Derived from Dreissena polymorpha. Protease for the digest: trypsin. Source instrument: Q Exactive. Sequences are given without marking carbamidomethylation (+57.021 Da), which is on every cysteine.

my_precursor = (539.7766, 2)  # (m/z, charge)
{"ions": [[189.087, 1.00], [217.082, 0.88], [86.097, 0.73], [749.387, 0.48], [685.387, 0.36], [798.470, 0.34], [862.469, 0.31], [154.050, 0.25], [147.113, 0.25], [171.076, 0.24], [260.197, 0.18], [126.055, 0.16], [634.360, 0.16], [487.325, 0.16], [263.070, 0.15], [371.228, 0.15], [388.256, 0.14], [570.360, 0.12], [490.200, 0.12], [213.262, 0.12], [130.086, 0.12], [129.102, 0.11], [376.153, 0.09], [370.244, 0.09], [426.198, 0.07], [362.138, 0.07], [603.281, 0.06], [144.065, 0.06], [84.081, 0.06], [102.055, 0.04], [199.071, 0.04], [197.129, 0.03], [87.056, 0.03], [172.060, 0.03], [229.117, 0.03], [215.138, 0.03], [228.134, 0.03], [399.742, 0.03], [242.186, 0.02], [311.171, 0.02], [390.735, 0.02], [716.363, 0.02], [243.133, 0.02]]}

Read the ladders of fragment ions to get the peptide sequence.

The 2+ precursor at m/z 539.7766 corresponds to a neutral mass of 1077.539 Da.

The y ions, taken from the C-terminus, build up from water plus a proton (19.018):
y1 147.113: +128.095 = K
y2 260.197: +113.084 = L/I
y3 388.256: +128.059 = Q
y4 487.325: +99.069 = V
y5 634.360: +147.035 = M(+15.99)
y6 749.387: +115.027 = D
y7 862.469: +113.082 = L/I
Step from the last y ion to MH+: 216.08 = perhaps D + T, or E + S (order unknown)

These steps get as far as <gap 216.08>LDM(+15.99)VQLK, leaving the gaps open. Mass does not tell L from I, so L stands for either.

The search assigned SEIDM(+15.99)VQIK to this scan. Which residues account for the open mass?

SE accounts for the 216.08 gap (calc. 216.075).
The whole peptide comes to 1077.538 Da, against 1077.539 measured.

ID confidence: confident
What each peak is: Imm-K-NH3 (84.081), Imm-L/I (86.097), Imm-E (102.055), y1-H2O+ (129.102), y1-NH3+ (130.086), y1+ (147.113), a2+ (189.087), b2-H2O+ (199.071), internal EI-CO (215.138), b2+ (217.082), internal VQ (228.134), internal ID (229.117), y2-H2O+ (242.186), internal EI (243.133), y2+ (260.197), internal DM(+15.99) (263.070), internal DM(+15.99)V (362.138), y3-H2O+ (370.244), y3-NH3+ (371.228), internal IDM(+15.99) (376.153), y3+ (388.256), y4+ (487.325), internal DM(+15.99)VQ (490.200), y5-CH4SO+ (570.360), y5+ (634.360), y6-CH4SO+ (685.387), y6+ (749.387), y7-CH4SO+ (798.470), y7+ (862.469)